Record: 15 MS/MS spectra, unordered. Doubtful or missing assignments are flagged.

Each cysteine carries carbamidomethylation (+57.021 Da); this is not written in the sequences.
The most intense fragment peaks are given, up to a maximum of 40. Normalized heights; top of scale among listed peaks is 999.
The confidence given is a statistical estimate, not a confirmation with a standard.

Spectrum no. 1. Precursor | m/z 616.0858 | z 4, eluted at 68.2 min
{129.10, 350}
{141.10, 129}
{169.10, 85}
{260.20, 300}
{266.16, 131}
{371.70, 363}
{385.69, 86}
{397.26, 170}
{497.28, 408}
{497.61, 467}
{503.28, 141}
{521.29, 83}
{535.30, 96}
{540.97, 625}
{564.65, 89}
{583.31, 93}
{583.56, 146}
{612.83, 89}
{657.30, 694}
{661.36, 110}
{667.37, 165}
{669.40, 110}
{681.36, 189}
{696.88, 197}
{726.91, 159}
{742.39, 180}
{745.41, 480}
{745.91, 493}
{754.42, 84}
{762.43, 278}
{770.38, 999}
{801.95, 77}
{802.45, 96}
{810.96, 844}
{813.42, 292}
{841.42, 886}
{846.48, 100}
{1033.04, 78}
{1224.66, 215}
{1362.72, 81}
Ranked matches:
#1 DEARGAGLAPADKTRLEALEHKL (prob. 90%)
Annotated peaks: 770.38 [b8+] | 841.42 [b9+] | 810.96 [y14++] | 657.30 [b7+] | 540.97 [y14+++] | 260.20 [y2+] | 813.42 [a9+] | 762.43 [y13++] | 742.39 [a8+] | 397.26 [y3+] | 726.91 [y12++] | 266.16 [int(HK)] | 141.10 [int(AP-CO)] | 669.40 [y11++] | 846.48 [y15++] | 802.45 [y14-H2O++ isotope] | 564.65 [y15+++] | 385.69 [b8++] | 169.10 [int(AP)] | 1033.04 [b20++] | 801.95 [y14-H2O++]

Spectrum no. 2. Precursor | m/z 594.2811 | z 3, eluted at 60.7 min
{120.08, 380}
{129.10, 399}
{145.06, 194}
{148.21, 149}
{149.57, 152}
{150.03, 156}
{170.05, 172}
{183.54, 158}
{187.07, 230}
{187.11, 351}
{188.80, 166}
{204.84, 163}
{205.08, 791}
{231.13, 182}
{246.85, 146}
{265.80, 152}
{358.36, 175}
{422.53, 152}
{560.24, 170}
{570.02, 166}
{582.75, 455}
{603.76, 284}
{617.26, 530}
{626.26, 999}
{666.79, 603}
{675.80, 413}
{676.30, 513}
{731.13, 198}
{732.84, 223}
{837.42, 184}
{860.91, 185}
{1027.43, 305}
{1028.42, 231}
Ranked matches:
#1 DGGFHAAQQDHSVIIDA (prob. 90%)
Annotated peaks: 626.26 [b12++] | 205.08 [y2+] | 666.79 [b13-H2O++] | 617.26 [b12-H2O++] | 676.30 [b13++ isotope] | 582.75 [b11++] | 675.80 [b13++] | 120.08 [imm. F] | 187.11 [int(SV)] | 1027.43 [b10+] | 187.07 [y2-H2O+] | 145.06 [a2+]

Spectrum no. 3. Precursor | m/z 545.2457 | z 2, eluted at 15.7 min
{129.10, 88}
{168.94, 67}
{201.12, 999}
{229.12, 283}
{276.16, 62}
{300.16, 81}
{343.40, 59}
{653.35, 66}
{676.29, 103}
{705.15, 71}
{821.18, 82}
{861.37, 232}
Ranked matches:
#1 DLANNGNDKE (prob. 90%)
Annotated peaks: 201.12 [a2+] | 229.12 [b2+] | 861.37 [y8+] | 676.29 [y6+] | 300.16 [b3+] | 276.16 [y2+]

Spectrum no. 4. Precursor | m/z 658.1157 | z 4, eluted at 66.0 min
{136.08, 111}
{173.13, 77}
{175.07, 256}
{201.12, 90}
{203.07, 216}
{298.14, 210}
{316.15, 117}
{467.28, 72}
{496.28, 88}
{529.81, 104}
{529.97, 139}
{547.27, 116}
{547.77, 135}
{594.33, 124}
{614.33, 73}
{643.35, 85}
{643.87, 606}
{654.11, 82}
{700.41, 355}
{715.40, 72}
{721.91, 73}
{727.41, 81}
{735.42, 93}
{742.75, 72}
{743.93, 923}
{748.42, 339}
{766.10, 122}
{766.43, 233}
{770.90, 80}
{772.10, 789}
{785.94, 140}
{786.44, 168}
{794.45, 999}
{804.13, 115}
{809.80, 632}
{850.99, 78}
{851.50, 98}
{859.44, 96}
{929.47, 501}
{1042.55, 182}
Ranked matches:
#1 DSLAVRSEALTSLVERKQKTRNQ (prob. 99%)
Annotated peaks: 794.45 [y13++] | 743.93 [y12++] | 772.10 [y20+++] | 809.80 [y21+++] | 643.87 [y10++] | 929.47 [b9+] | 700.41 [y11++] | 748.42 [y19+++] | 175.07 [a2+] | 203.07 [b2+] | 298.14 [b3-H2O+] | 1042.55 [b10+] | 786.44 [y13-NH3++ isotope] | 785.94 [y13-NH3++] | 529.97 [y13+++] | 594.33 [y9++] | 316.15 [b3+] | 529.81 [y8++] | 851.50 [y14++ isotope] | 735.42 [y12-NH3++] | 201.12 [int(SL)] | 496.28 [y12+++] | 850.99 [y14++] | 173.13 [int(SL-CO)] | 715.40 [y18+++] | 467.28 [y11+++]

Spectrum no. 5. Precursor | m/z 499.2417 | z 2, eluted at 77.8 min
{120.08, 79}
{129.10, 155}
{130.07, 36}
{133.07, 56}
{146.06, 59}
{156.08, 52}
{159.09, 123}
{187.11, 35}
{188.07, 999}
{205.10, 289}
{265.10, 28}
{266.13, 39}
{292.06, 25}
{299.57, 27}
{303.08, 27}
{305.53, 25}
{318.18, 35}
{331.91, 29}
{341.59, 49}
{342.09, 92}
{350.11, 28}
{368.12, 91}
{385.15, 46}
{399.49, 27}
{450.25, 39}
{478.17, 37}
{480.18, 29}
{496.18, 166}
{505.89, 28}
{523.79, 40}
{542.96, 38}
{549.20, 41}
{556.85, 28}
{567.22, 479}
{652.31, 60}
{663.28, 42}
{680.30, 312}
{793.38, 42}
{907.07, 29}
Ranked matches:
#1 DDHQALIW (prob. 99%)
Annotated peaks: 567.22 [b5+] | 680.30 [b6+] | 205.10 [y1+] | 496.18 [b4+] | 159.09 [imm. W] | 368.12 [b3+] | 652.31 [a6+] | 793.38 [b7+] | 663.28 [b6-NH3+] | 549.20 [b5-H2O+] | 450.25 [int(HQAL)] | 266.13 [int(HQ)] | 478.17 [b4-H2O+] | 318.18 [y2+] | 350.11 [b3-H2O+]

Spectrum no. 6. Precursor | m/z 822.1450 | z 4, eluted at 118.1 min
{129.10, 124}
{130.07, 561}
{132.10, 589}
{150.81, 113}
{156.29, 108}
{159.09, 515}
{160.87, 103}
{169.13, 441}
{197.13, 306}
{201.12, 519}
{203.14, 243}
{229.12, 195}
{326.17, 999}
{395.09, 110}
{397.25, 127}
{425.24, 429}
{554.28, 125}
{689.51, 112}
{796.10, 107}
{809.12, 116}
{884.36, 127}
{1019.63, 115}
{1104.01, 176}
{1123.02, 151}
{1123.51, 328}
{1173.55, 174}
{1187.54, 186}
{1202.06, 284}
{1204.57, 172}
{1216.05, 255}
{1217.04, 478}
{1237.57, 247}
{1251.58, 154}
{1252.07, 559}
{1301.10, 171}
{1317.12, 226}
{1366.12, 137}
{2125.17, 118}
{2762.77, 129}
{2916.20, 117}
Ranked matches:
#1 DLPVEVPETVSWDCNRSEPWRVSASWAL (prob. 90%)
Annotated peaks: 326.17 [b3+] | 132.10 [y1+] | 201.12 [a2+] | 159.09 [imm. W] | 425.24 [b4+] | 203.14 [y2+] | 1317.12 [y22++] | 229.12 [b2+] | 1104.01 [y18++] | 397.25 [a4+] | 554.28 [b5+]

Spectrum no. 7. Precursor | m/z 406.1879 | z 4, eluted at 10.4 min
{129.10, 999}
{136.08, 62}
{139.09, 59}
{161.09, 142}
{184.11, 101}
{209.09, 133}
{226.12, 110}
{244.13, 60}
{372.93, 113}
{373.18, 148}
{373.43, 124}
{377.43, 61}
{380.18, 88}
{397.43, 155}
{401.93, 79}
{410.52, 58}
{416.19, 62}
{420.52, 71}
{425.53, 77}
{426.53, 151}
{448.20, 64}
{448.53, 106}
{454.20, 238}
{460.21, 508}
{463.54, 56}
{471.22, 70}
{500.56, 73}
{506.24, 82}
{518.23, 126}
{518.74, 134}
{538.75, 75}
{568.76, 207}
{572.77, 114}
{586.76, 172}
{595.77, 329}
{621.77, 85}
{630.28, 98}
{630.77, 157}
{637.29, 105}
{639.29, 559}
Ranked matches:
#1 DKTSNNRYERDHS (prob. 90%)
Annotated peaks: 639.29 [y10++] | 460.21 [y11+++] | 595.77 [y9++] | 586.76 [y9-H2O++] | 630.77 [y10-NH3++] | 426.53 [y10+++] | 226.12 [b2-H2O+] | 630.28 [y10-H2O++] | 506.24 [b12+++] | 401.93 [parent-NH3++++] | 538.75 [y8++] | 136.08 [imm. Y] | 377.43 [y12++++] | 244.13 [b2+]

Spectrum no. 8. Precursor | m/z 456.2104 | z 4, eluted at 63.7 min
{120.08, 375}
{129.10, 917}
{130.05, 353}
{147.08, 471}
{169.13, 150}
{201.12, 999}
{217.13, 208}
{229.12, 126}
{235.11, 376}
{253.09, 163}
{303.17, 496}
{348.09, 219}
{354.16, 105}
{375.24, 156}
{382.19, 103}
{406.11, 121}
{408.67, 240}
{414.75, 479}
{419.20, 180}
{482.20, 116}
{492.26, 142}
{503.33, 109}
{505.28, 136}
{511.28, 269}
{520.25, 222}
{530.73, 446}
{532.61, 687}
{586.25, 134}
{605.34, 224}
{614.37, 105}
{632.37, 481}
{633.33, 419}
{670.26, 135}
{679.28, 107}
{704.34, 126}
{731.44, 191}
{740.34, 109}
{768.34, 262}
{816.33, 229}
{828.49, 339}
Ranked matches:
#1 DFRTLEPFHDECKQ (prob. 99%)
Annotated peaks: 147.08 [y1+] | 530.73 [y8++] | 633.33 [b5+] | 235.11 [a2+] | 120.08 [imm. F] | 130.05 [y1-NH3+] | 408.67 [y6++] | 816.33 [y6+] | 605.34 [a5+] | 520.25 [b4+] | 419.20 [b3+] | 492.26 [a4+] | 586.25 [y9-H2O++] | 482.20 [y7++] | 679.28 [y5+] | 354.16 [y8+++] | 382.19 [int(PFH)]

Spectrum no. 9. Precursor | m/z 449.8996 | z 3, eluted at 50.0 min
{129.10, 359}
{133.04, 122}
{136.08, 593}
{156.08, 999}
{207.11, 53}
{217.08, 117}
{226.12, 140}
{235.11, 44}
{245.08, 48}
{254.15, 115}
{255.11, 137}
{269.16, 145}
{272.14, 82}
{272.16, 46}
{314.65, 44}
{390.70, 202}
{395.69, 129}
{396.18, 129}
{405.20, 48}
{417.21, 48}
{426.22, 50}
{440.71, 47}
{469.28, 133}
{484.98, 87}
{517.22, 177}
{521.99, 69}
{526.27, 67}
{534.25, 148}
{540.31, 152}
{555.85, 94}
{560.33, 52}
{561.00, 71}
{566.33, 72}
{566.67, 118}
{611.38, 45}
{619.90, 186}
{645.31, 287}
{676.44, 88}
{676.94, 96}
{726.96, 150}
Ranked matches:
#1 DRMNKYASLIH (prob. 99%)
Annotated peaks: 156.08 [y1+] | 136.08 [imm. Y] | 645.31 [b5+] | 517.22 [b4+] | 540.31 [y5+] | 269.16 [y2+] | 255.11 [b2-NH3+] | 469.28 [y4+] | 395.69 [b6-H2O++] | 396.18 [b6-NH3++] | 254.15 [int(ASL-H2O)] | 272.14 [b2+] | 207.11 [int(YA-CO)] | 272.16 [int(ASL)] | 314.65 [b5-NH3++] | 235.11 [int(YA)]

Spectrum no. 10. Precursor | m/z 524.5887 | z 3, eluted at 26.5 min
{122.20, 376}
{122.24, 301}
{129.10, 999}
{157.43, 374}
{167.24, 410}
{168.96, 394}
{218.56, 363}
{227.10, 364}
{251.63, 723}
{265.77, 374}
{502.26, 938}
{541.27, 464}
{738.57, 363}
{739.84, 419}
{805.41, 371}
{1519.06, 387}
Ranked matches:
#1 DEKPAPETTTPETR (prob. 60%)
Annotated peaks: 502.26 [y4+] | 251.63 [y4++] | 541.27 [b5+] | 805.41 [y7+] | 227.10 [b4-NH3++]

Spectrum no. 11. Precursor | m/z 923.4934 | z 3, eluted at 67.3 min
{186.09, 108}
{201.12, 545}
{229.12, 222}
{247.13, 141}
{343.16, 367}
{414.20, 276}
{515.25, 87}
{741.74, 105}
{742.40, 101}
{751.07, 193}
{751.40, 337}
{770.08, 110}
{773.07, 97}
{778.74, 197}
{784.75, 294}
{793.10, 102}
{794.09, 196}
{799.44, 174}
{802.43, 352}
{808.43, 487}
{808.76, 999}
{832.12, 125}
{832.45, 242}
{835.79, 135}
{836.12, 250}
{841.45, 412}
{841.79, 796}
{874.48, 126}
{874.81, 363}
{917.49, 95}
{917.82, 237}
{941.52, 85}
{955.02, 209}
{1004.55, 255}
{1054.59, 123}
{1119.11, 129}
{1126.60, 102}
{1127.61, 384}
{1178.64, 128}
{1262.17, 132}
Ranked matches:
#1 DINATPKEGRVIEAKSVFTGHTAVVE (prob. 60%)
Annotated peaks: 201.12 [a2+] | 1127.61 [y21++] | 343.16 [b3+] | 414.20 [b4+] | 917.82 [parent-NH3+++] | 229.12 [b2+] | 247.13 [y2+] | 1262.17 [y24-NH3++] | 917.49 [parent-H2O+++] | 515.25 [b5+] | 941.52 [y18-H2O++]

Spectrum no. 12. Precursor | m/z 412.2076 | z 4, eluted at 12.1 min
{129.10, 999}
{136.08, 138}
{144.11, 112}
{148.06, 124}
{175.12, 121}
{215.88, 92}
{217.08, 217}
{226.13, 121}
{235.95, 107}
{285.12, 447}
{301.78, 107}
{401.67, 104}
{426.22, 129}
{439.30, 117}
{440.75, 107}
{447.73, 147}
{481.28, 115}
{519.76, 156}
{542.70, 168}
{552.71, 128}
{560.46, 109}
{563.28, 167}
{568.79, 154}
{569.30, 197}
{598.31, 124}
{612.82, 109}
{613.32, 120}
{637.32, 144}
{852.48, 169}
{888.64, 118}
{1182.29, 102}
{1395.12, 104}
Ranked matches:
#1 DEKHVSRTTAVHHE (prob. 90%)
Annotated peaks: 285.12 [y2+] | 217.08 [a2+] | 569.30 [y10++ isotope] | 563.28 [b10++] | 568.79 [y10++] | 637.32 [y11++] | 148.06 [y1+] | 613.32 [b11++ isotope] | 612.82 [b11++]

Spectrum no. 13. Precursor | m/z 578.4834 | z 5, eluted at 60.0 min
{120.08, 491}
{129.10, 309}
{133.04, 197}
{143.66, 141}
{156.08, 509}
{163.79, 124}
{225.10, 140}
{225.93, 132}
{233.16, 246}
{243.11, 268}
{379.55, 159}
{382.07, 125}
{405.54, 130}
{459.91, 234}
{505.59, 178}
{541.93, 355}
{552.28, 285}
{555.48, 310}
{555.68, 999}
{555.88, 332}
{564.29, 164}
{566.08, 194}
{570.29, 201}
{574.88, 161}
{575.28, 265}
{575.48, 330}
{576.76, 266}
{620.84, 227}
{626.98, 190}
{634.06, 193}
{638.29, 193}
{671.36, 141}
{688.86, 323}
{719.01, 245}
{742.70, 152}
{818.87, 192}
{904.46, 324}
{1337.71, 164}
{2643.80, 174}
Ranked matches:
#1 DQRPLSRWTVHSCLACGQATHAISH (prob. 90%)
Annotated peaks: 555.68 [y24^5 isotope] | 156.08 [y1+] | 541.93 [b13+++] | 555.88 [y24^5 2nd isotope] | 904.46 [b15++] | 688.86 [b11++] | 555.48 [y24^5] | 243.11 [y2+] | 576.76 [y11++] | 133.04 [imm. C(cam)] | 564.29 [y5+] | 574.88 [parent-H2O^5] | 225.10 [y2-H2O+]

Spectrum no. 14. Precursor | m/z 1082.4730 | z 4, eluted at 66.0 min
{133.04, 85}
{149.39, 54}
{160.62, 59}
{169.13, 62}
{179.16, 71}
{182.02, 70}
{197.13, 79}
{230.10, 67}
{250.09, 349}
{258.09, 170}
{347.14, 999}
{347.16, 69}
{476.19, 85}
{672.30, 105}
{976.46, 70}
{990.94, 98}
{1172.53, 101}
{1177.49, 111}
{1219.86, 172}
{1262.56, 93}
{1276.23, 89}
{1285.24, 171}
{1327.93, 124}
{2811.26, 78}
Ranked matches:
#1 DAGCPKPRTCKESIYGCCPDGLSAKLGESNEGCPVEPCA (prob. 60%)
Annotated peaks: 347.14 [y3+] | 250.09 [y2+] | 258.09 [int(CP)] | 672.30 [y6+] | 990.94 [b17++] | 1276.23 [y34+++] | 476.19 [y4+] | 133.04 [imm. C(cam)] | 197.13 [int(PV)] | 230.10 [int(CP-CO)] | 169.13 [int(PV-CO)]

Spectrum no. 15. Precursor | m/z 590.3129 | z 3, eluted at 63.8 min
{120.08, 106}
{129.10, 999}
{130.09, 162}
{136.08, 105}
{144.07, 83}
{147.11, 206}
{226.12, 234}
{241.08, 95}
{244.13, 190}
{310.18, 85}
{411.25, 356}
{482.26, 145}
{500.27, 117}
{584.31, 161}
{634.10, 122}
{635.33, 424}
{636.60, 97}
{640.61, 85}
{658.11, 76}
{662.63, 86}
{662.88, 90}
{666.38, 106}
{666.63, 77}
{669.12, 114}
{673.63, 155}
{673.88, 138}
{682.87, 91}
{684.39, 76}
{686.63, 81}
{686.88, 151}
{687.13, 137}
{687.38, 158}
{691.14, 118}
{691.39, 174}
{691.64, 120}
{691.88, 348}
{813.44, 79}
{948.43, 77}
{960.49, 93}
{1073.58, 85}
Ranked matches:
#1 (+42.01)-TDKLGFEDLRNKYK (prob. 90%)
Annotated peaks: 129.10 [y1-H2O+] | 635.33 [y10++] | 411.25 [y6++] | 691.88 [y11++] | 147.11 [y1+] | 244.13 [int(DK)] | 691.39 [y5-NH3+] | 130.09 [y1-NH3+] | 584.31 [parent-H2O+++] | 482.26 [b4-H2O+] | 500.27 [b4+] | 120.08 [imm. F] | 136.08 [imm. Y] | 241.08 [b2-H2O+] | 682.87 [y11-H2O++] | 310.18 [y2+] | 144.07 [b1+] | 813.44 [y13++] | 948.43 [b8+]

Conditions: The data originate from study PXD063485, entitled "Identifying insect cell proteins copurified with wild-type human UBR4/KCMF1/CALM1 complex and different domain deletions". Sample source (organism): Trichoplusia ni. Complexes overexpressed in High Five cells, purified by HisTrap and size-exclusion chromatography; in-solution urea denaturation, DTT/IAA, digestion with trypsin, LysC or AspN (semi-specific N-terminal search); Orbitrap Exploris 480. The sample: strain: High Five cells; material: purified recombinant human UBR4/KCMF1/CALM1 complex with copurified insect proteins; extract: HisTrap affinity and size-exclusion purification. Enzyme: Asp-N. The instrument was Orbitrap Exploris 480, and the fragmentation method was HCD.